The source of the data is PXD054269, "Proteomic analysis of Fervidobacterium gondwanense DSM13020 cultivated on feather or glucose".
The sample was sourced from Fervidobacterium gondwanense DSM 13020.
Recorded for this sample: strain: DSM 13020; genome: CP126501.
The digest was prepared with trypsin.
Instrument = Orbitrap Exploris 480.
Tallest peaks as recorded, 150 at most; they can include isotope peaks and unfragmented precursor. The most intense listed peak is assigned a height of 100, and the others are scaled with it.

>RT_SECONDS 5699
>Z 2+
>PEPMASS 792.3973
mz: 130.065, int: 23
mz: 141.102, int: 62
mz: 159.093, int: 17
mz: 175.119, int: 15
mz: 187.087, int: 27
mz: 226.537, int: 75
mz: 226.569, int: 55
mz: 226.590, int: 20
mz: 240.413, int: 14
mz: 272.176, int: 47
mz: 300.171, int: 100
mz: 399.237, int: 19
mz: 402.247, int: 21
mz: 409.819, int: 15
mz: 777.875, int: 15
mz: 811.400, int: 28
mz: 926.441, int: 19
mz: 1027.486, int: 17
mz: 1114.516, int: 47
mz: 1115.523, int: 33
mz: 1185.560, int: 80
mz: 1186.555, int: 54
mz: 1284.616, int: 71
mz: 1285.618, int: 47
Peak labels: 175.119 -> y1+, 402.247 -> y3+, 811.400 -> y6+, 926.441 -> y7+, 1027.486 -> y8+, 1114.516 -> y9+, 1185.560 -> y10+, 1284.616 -> y11+, 300.171 -> b2+, 399.237 -> b3+, 272.176 -> a2+, 159.093 -> immonium W, 1115.523 -> y9+ M+1, 1186.555 -> y10+ M+1, 1285.618 -> y11+ M+1
Candidate: LWVASTDFFDNIR, almost certain
Modifications: none; Molecular formula: C74H106N18O21; Calculated mass: 1582.7780 Da; Precursor mass error: +1.3 ppm; Cleavages seen: 8 of 12; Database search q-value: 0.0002; Protein match: Isoleucine--tRNA ligase (ileS, A0A1M7TER0); Protein's organism: Fervidobacterium gondwanense; Precursor neutral mass: 1582.780 Da